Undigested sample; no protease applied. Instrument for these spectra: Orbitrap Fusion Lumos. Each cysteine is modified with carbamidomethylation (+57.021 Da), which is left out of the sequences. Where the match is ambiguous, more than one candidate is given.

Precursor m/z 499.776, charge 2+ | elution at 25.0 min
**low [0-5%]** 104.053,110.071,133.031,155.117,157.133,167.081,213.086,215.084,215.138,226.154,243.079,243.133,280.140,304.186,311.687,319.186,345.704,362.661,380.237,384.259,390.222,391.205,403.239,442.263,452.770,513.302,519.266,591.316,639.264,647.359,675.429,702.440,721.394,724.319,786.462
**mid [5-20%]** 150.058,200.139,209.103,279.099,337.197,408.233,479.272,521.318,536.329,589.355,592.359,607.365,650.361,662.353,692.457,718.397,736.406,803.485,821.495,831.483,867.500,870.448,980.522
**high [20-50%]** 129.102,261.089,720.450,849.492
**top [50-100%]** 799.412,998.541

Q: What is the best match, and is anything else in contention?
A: KAHAKAIEM
P(correct): 99%

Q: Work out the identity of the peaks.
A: 150.058 y1; 279.099 y2; 591.316 y5; 662.353 y6; 799.412 y7; 870.448 y8; 200.139 b2; 337.197 b3; 408.233 b4; 536.329 b5; 607.365 b6; 304.186 b6^2; 720.450 b7; 849.492 b8; 261.089 y2-H2O; 319.186 b3-H2O; 390.222 b4-H2O; 391.205 b4-NH3; 589.355 b6-H2O; 702.440 b7-H2O; 831.483 b8-H2O; 380.237 a4; 692.457 a7; 821.495 a8; 998.541 p; 209.103 int AH; 215.138 int IE-CO; 243.133 int IE; 280.140 int AHA; 384.259 int AKAI; 442.263 int KAIE; 104.053 imm(M); 110.071 imm(H)